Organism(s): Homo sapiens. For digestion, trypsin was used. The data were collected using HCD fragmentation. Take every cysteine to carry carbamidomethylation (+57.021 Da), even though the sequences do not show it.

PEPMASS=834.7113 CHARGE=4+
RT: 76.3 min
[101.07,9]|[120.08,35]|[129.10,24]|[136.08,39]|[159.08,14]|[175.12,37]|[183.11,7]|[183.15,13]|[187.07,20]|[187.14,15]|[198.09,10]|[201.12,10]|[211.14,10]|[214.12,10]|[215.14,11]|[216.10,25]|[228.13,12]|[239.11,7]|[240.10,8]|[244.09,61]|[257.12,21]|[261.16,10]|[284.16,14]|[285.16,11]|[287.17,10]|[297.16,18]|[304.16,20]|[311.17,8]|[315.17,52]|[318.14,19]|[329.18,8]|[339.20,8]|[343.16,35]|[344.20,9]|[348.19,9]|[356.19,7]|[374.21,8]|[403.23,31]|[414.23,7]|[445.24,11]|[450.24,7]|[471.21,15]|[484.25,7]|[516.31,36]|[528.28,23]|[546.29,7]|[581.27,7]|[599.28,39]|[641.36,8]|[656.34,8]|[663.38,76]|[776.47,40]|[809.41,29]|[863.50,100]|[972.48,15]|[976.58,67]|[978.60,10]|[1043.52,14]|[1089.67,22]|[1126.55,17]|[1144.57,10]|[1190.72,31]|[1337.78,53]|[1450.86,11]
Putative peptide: DAGVQQPIYATISAGVVNTIFTLLSLFLVER
Est. probability: 0.99
Modified residues: none
Chemical formula: C154H247N37O45
Precursor mass error: -0.5 ppm
Source protein: Solute carrier family 2, facilitated glucose transporter member 14 (SLC2A14, Q8TDB8)
Residues: 322-352
Ion assignments: 175.12 -> y1, 304.16 -> y2, 403.23 -> y3, 516.31 -> y4, 663.38 -> y5, 776.47 -> y6, 863.50 -> y7, 976.58 -> y8, 1089.67 -> y9, 1190.72 -> y10, 1337.78 -> y11, 1450.86 -> y12, 187.07 -> b2, 244.09 -> b3, 343.16 -> b4, 471.21 -> b5, 599.28 -> b6, 809.41 -> b8, 972.48 -> b9, 1043.52 -> b10, 1144.57 -> b11, 581.27 -> b6-18, 1126.55 -> b11-18, 159.08 -> a2, 216.10 -> a3, 315.17 -> a4, 183.11 -> internal-IS-18, 183.15 -> internal-PI-28, 187.14 -> internal-TI-28, 201.12 -> internal-IS, 211.14 -> internal-PI, 214.12 -> internal-VN, 215.14 -> internal-TI, 228.13 -> internal-VQ, 257.12 -> internal-QQ, 261.16 -> internal-IF, 285.16 -> internal-GVQ, 311.17 -> internal-NTI-18, 329.18 -> internal-NTI, 339.20 -> internal-QPI, 348.19 -> internal-IYA, 356.19 -> internal-VQQ, 374.21 -> internal-PIY, 414.23 -> internal-VVNT, 445.24 -> internal-PIYA, 546.29 -> internal-PIYAT, 101.07 -> immonium Q, 120.08 -> immonium F, 136.08 -> immonium Y